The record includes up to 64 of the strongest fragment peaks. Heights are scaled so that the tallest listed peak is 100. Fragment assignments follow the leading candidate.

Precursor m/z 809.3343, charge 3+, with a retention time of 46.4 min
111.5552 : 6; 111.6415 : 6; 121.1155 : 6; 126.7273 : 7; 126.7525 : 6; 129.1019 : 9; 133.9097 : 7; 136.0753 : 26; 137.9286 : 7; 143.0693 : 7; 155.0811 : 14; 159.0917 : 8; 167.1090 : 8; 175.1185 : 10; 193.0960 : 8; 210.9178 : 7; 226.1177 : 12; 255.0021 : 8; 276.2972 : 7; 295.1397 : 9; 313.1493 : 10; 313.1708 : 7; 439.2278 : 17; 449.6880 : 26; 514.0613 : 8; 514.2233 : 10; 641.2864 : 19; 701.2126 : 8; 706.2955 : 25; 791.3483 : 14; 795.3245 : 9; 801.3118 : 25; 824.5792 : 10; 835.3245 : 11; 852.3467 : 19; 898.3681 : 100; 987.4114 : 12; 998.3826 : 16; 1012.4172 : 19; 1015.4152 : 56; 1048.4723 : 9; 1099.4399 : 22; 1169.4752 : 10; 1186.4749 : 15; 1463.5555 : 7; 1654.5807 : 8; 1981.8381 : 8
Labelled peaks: 898.3681 y7 | 1015.4152 b8 | 449.6880 y7++ | 136.0753 Y immonium | 706.2955 y13++ | 801.3118 y6 | 1099.4399 y9 | 1012.4172 y8 | 852.3467 b7 | 641.2864 y5 | 439.2278 y3 | 998.3826 b8-NH3 | 1186.4749 y10 | 155.0811 int. PG | 987.4114 a8 | 226.1177 int. PGA | 835.3245 b7-NH3 | 514.2233 int. PGASSN | 313.1493 int. PGAS | 175.1185 y1 | 1169.4752 b10 | 795.3245 b6 | 159.0917 W immonium
Suggested sequence: NWGHNWGYPGASSNPC(cam)SDTYR
Assignment confidence: 0.90
Modifications: carbamidomethylation on C16
Molecular formula: C105H140N32O34S
Mass error: -4.9 ppm
Bond coverage: 12 of 20
Stretches of unproven order: N1-W6, P9-G10, S17-D18, T19-Y20

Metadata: The sample originates from Actinia fragacea. The sample: material: nematocysts; extract: SDT buffer protein extract, trypsin digest. The sample was digested using trypsin. Instrument of acquisition: Q Exactive HF.